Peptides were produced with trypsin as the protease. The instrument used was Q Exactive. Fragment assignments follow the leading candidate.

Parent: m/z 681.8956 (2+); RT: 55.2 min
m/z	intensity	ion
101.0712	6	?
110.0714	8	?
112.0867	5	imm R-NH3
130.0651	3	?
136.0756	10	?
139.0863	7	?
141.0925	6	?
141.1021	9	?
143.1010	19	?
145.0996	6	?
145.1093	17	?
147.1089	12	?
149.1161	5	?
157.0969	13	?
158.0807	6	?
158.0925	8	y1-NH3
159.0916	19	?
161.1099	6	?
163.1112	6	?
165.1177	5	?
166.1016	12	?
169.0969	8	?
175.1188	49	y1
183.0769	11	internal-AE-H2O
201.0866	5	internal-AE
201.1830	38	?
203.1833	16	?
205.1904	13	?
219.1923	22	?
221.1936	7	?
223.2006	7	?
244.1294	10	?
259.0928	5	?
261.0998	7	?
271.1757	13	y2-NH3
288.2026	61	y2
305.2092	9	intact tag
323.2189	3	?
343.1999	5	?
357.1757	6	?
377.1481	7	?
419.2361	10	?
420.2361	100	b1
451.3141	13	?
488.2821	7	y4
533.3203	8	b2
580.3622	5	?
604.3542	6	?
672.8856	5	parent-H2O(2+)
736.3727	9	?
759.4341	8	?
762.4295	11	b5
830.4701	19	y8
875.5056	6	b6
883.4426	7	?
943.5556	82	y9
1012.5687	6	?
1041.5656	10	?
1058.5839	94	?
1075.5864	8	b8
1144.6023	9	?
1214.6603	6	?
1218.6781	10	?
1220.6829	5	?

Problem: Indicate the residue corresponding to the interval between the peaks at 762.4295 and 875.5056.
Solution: Spacing 113.0761 -> leucine or isoleucine (L/I), residue mass 113.0841.

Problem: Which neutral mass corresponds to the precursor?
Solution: A neutral mass of 1361.777 Da follows from (m/z − 1.00728) × 2.

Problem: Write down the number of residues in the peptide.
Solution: It contains 10 residues.

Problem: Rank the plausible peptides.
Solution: [+304.2054]-N[+0.9840]LGTALAELR (99%)